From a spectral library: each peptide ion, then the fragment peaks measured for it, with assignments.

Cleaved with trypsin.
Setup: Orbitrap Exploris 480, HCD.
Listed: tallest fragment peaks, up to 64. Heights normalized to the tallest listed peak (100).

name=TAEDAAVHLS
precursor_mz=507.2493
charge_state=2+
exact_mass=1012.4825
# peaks
145.097   100.0% = a2
173.092   80.3% = b2
841.406   58.2% = y8
356.192   51.3% = y3
712.364   37.0% = y7
786.357   28.1%
393.683   23.8%
623.280   20.6%
826.442   20.3%
597.335   20.1% = y6
736.361   19.0%
526.299   17.6% = y5
244.092   17.4%
455.263   16.8% = y4
200.139   14.9%
823.397   14.0% = y8-H2O
494.236   13.3%
607.321   11.1%
110.071   11.0% = Imm-H
912.435   10.1% = y9
358.179   9.8%
302.135   9.6% = b3
251.149   9.6% = int. HL
102.055   9.2% = Imm-E
201.087   9.2% = int. AE
560.261   9.1%
357.181   9.1%
798.451   8.9%
101.071   7.6%
605.269   7.2%
492.293   7.1%
231.098   6.9%
264.145   6.8%
237.136   6.1% = int. VH
689.307   6.0%
187.108   5.9%
390.170   5.6%
369.140   5.6%
308.173   5.6% = int. AVH
216.098   5.4%
771.453   5.1%
316.115   5.0% = int. AED
379.208   4.8% = int. AAVH
387.151   4.8% = int. AEDA
595.286   4.6%
298.103   4.4% = int. AED-H2O
155.081   4.3% = b2-H2O
913.461   4.1%
398.184   4.0% = b8(2+)
173.111   3.9%
350.219   3.8% = int. VHL
226.084   3.8%
718.352   3.8%
219.134   3.7% = y2
421.258   3.6% = int. AVHL
770.437   3.6%
338.181   3.6% = y3-H2O
228.135   3.5%
205.096   3.5%
258.108   3.3% = int. DAA
450.256   3.3%
389.177   3.3% = b8-H2O(2+)
708.367   3.2%
129.103   3.1%
How sure: 99%

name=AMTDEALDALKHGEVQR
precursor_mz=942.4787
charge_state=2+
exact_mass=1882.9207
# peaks
725.372   100.0% = y6
588.313   55.8% = y5
1152.619   52.8% = y10
853.467   52.8% = y7
1037.591   48.9% = y9
933.466   44.5% = parent-H2O(2+)
1265.696   37.6% = y11
841.430   36.3% = y15(2+)
966.558   31.8% = y8
733.395   28.5% = y13(2+)
1278.619   24.0% = b12-H2O
1336.744   22.2% = y12
733.905   22.2%
668.874   22.1% = y12(2+)
104.723   21.0%
619.244   20.7% = b6
918.394   18.4% = b9
402.248   17.0% = y3
847.353   16.0% = b8
790.911   15.0% = y14(2+)
548.206   14.7% = b5
104.778   14.5%
175.121   14.1% = y1
633.355   11.8% = y11(2+)
203.086   11.3% = b2
175.091   11.2% = a2
732.325   10.5% = b7
906.960   10.1% = y16(2+)
519.299   9.8% = y9(2+)
417.163   9.6% = int. TDEA
1581.796   9.5%
129.103   8.8%
1580.824   8.7% = y14
303.181   8.0% = y2
576.814   7.7% = y10(2+)
104.713   7.6%
1129.130   7.2%
1258.736   7.1%
791.401   7.1%
1135.599   7.0% = y10-NH3
1482.713   6.9% = b14
419.163   6.9% = b4
346.128   6.7% = int. TDE
601.239   6.6% = b6-H2O
1185.648   6.6%
1064.104   6.5%
1015.059   6.4%
1465.776   6.2% = y13
1681.855   6.2% = y15
829.355   6.2% = b8-H2O
724.394   6.2% = y13-H2O(2+)
104.769   6.2%
530.192   5.4% = b5-H2O
488.201   5.2%
1031.471   5.1% = b10
127.087   4.9%
933.685   4.6%
924.474   4.6%
933.729   4.5%
900.405   4.5%
321.161   4.5%
714.300   4.5%
186.088   4.4%
1709.779   4.2%
How sure: 99%

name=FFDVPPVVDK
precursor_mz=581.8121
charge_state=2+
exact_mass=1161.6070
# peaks
279.098   100.0%
304.166   73.3%
120.081   70.6% = Imm-F
277.119   57.1%
654.383   52.1% = y6
205.097   33.9%
261.091   21.7%
378.166   21.3%
267.150   20.8% = a2
410.171   19.1% = b3
249.124   16.6%
868.478   15.8% = y8
426.167   12.4%
251.103   9.3%
188.071   9.1%
157.097   8.7%
129.102   8.6% = y1-H2O
433.210   8.3%
136.076   8.1%
405.214   8.0%
1048.507   7.4%
753.448   7.0% = y7
259.145   6.9%
564.241   6.8%
295.146   5.8% = b2
350.176   5.6%
159.092   5.4%
215.140   5.3%
408.158   4.4%
187.109   4.2%
557.330   4.1% = y5
508.279   4.0% = y9(2+)
199.181   3.9%
935.424   3.8%
338.184   3.8%
1015.549   3.7% = y9
294.183   3.5% = int. VPP
481.249   3.5%
233.093   3.4%
451.267   3.4%
393.252   3.4% = int. VPPV
526.294   3.3%
332.163   3.1%
224.140   2.9%
197.131   2.8%
636.376   2.6% = y6-H2O
286.143   2.6%
302.153   2.5%
150.059   2.5%
102.055   2.5%
221.093   2.5%
848.435   2.4%
316.127   2.4%
977.474   2.2%
733.405   2.2%
1020.507   2.2%
215.105   2.2%
263.141   2.1%
205.121   2.0%
368.160   2.0%
213.087   2.0%
245.076   2.0%
110.071   1.8%
263.106   1.8%
How sure: 99%

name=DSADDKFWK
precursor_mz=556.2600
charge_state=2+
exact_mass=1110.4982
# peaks
129.103   100.0% = y1-H2O
175.072   61.6% = a2
147.114   59.1% = y1
838.414   53.4% = y6
120.081   51.7% = Imm-F
909.450   46.1% = y7
889.458   37.6%
203.067   36.9% = b2
498.745   36.7% = y8(2+)
960.492   32.8%
130.087   32.1% = y1-NH3
554.284   28.8%
703.386   28.7%
455.231   28.3% = y7(2+)
723.392   27.9% = y5
480.747   27.8%
333.195   27.4% = y2
853.501   27.1%
185.057   26.3% = b2-H2O
256.094   24.4% = b3-H2O
982.546   24.0%
676.314   22.3%
654.324   21.1%
779.325   19.9% = b7
136.076   19.4%
445.227   19.4%
516.777   18.2%
480.260   18.0% = y3
659.288   16.5%
101.071   16.2%
589.802   16.1%
608.359   15.6% = y4
577.267   15.0%
709.837   14.8%
832.414   14.3%
488.295   13.5%
191.120   13.4%
761.337   12.6%
547.309   12.5%
481.255   12.3%
130.051   11.7%
159.093   11.6% = Imm-W
547.748   11.3% = parent-NH3(2+)
219.115   11.3%
1107.568   11.1%
102.056   11.0%
258.111   10.7%
131.082   10.6% = int. SA-CO
506.228   10.6% = int. DDKF
692.309   10.2%
740.413   9.9%
871.462   9.5%
645.314   9.4%
865.463   9.4%
104.054   9.2%
724.383   9.0%
547.245   8.9%
330.148   8.8%
159.078   8.8% = int. SA
709.345   8.7%
157.135   8.7%
507.781   8.6%
718.354   8.5%
813.406   8.3%
How sure: 99%